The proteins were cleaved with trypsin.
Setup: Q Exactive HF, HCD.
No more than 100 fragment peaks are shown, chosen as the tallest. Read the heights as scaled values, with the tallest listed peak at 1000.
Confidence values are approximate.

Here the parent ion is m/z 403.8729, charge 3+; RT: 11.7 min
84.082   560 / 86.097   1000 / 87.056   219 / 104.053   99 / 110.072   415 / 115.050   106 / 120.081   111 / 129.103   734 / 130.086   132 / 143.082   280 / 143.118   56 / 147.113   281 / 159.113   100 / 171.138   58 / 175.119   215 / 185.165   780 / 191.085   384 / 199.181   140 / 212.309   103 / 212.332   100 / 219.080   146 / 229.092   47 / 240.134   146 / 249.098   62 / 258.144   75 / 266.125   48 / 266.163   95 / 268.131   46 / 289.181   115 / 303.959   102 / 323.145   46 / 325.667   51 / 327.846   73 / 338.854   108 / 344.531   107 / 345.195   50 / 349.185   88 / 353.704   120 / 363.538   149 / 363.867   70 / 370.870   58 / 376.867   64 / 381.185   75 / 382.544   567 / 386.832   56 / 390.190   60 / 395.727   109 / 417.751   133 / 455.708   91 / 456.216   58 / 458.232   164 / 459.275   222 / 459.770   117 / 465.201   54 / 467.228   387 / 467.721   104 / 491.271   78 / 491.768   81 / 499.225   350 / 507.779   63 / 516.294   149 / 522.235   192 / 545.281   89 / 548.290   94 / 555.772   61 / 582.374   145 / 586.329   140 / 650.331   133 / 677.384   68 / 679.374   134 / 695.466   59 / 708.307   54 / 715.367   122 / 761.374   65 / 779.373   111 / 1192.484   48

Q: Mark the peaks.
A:
84.082  immonium K-17
86.097  immonium L/I
87.056  immonium N
104.053  immonium M
129.103  y1-18
130.086  y1-17
147.113  y1
185.165  a2
229.092  internal GGN
325.667  y6^2
381.185  y7-18^2
390.190  y7^2
455.708  y8^2
467.228  y9-64^2
499.225  y9^2
522.235  y5
555.772  y10^2
586.329  y6-64
650.331  y6
779.373  y7

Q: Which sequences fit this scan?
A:
1. VISMEKGGNM(ox)K - fairly confident

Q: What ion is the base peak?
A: Ion: immonium L/I. m/z: 86.097. Corresponds to the immonium ion of leucine or isoleucine.